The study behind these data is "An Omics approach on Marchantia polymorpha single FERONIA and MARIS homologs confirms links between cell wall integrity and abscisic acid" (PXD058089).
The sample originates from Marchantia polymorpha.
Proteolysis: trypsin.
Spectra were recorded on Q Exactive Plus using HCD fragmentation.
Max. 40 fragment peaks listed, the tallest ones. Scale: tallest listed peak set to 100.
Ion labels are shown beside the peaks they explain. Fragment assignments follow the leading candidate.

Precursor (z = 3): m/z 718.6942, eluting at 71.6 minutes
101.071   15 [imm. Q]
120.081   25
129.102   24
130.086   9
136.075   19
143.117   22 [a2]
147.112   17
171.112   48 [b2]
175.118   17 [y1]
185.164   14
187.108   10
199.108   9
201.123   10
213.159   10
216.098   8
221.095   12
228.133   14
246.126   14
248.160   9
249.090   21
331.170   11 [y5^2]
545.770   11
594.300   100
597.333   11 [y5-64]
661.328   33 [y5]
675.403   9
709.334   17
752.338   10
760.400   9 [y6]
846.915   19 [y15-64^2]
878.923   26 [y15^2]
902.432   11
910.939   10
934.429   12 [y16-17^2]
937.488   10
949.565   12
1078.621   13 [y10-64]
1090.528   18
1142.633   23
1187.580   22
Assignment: VAVQM(+15.99)NDTHPTLAVPELM(+15.99)R [probable]
Share of listed intensity explained: 33%; Protein: Alpha-1,4 glucan phosphorylase (AXG93_1335s1250, A0A176W7D3); Residues the ladder does not order: V1-A2, V3-Q4, M5-A13, P15-M18